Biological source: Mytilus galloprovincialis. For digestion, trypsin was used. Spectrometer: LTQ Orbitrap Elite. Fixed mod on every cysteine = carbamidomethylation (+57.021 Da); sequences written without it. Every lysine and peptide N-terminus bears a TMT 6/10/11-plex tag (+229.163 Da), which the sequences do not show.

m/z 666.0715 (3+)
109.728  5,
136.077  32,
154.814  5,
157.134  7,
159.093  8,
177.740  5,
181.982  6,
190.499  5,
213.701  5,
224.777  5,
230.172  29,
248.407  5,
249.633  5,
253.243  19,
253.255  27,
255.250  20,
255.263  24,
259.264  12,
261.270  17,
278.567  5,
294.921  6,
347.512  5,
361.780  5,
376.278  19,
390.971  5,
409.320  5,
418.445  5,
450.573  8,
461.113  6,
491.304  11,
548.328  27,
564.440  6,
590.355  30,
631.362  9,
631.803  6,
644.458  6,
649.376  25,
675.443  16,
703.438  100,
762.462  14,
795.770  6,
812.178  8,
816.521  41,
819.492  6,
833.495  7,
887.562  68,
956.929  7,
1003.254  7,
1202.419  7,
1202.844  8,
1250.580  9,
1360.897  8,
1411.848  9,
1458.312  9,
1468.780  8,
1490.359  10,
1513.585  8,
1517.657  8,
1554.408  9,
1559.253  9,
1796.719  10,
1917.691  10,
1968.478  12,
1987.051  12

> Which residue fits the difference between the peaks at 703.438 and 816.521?
Gap 113.083: leucine or isoleucine (L/I), residue mass 113.084.

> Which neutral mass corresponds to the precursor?
1995.193 Da = 3 × (m/z − 1.00728).

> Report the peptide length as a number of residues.
It contains 15 residues.

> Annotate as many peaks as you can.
{"376.278": "y1 +K", "491.304": "y2 +D", "548.328": "y3 +G", "649.376": "y4 +T", "762.462": "y5 +L", "833.495": "y6 +A", "590.355": "b4", "703.438": "b5 +L", "816.521": "b6 +L", "887.562": "b7 +A", "631.362": "y4-18", "675.443": "a5", "136.077": "immonium Y", "230.172": "whole tag"}

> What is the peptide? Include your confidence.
{"FVGGLLALYALTGDK": 0.99}

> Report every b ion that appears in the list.
b4, b5, b6 and b7.

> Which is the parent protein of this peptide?
alpha-1,2-Mannosidase (MGAL_10B067282, A0A8B6CP29), residues 403 to 417.

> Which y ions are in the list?
y1, y2, y3, y4, y5 and y6.

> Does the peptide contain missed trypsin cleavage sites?
No.